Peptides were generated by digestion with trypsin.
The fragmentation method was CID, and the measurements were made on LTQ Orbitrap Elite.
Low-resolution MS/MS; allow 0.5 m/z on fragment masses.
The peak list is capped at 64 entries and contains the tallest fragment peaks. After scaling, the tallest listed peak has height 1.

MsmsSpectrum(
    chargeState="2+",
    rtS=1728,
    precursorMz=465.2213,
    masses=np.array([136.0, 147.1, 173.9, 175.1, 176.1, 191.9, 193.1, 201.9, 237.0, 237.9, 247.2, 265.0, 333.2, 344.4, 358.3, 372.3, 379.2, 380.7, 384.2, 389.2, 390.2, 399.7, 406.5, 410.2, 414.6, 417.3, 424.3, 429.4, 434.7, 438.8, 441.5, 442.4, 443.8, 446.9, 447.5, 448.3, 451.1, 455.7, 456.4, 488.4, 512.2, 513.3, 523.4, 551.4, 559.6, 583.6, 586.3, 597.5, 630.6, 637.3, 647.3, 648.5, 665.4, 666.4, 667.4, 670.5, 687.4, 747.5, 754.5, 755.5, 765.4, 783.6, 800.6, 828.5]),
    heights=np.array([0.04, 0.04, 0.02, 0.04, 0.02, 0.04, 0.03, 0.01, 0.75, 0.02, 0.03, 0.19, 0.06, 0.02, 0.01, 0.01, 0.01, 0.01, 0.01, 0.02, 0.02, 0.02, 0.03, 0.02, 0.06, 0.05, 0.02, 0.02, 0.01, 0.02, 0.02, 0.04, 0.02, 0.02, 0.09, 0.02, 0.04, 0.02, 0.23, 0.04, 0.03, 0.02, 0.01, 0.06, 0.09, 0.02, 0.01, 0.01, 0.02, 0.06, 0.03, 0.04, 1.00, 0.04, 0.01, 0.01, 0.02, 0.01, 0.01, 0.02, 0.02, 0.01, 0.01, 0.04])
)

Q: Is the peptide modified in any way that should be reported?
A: Yes, report dioxidation on W4.

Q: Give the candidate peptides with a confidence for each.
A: {"TYNW[+31.9898]SVK": 0.90}

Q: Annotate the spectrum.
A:
ion	m/z
immonium Y	136.0
y1+	147.1
a2+	237.0
b2-H2O+	247.2
b2+	265.0
precursor-H2O++	456.4
y4+	551.4
y5-H2O+	647.3
y5+	665.4
y6+	828.5

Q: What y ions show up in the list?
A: y1, y4, y5 and y6.

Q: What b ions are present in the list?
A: b2.